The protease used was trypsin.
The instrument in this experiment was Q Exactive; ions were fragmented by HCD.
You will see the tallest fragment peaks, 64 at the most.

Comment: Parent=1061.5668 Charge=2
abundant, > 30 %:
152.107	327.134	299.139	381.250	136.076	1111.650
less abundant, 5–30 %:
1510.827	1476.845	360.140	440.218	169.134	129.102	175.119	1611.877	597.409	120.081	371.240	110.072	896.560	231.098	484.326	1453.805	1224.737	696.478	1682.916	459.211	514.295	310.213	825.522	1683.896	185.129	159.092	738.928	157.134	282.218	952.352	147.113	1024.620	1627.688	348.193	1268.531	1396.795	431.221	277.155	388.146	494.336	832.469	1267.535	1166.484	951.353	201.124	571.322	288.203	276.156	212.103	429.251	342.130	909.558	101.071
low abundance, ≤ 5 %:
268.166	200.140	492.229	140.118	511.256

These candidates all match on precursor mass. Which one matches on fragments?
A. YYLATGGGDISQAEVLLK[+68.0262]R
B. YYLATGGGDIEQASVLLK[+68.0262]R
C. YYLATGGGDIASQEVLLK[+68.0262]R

A, which is YYLATGGGDISQAEVLLK[+68.0262]R. Ion matches (b and y): 18 for A, 15 for B and 16 for C.

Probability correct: 0.99
Fragment assignments: imm. Q 101.071 | imm. Y 136.076 | int. LA-28 157.134 | y1 175.119 | int. LA 185.129 | int. IS 201.124 | int. YL 277.155 | int. LK[+68.0262]-28 282.218 | a2 299.139 | int. LK[+68.0262] 310.213 | b2 327.134 | int. YLA 348.193 | y2 371.240 | b3 440.218 | y3 484.326 | b4 511.256 | y4 597.409 | y5 696.478 | y6 825.522 | y7 896.560 | y8 1024.620 | y9 1111.650 | y10 1224.737 | y12 1396.795 | y13 1453.805 | y14 1510.827 | y15 1611.877 | y16 1682.916